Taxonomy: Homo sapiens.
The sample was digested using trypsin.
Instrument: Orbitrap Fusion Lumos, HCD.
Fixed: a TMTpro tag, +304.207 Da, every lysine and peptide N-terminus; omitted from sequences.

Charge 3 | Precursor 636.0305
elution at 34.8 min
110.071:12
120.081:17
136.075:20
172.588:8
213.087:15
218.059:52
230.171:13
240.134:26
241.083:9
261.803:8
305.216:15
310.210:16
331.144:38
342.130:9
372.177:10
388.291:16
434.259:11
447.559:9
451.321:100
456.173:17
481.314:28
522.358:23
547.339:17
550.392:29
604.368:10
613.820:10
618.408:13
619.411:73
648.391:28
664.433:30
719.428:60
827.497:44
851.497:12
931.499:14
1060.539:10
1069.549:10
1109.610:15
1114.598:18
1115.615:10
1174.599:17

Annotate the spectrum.
213.087 int PD
305.216 tag ion
310.210 y_3 2+
342.130 int PDE
434.259 b_1
451.321 y_1
456.173 int PDEN
522.358 y_2
547.339 b_2
619.411 y_3
648.391 b_3
719.428 b_4
1174.599 b_8

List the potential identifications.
{"ELTAPDENIPAK": "99%"}

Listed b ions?
b1, b2, b3, b4 and b8.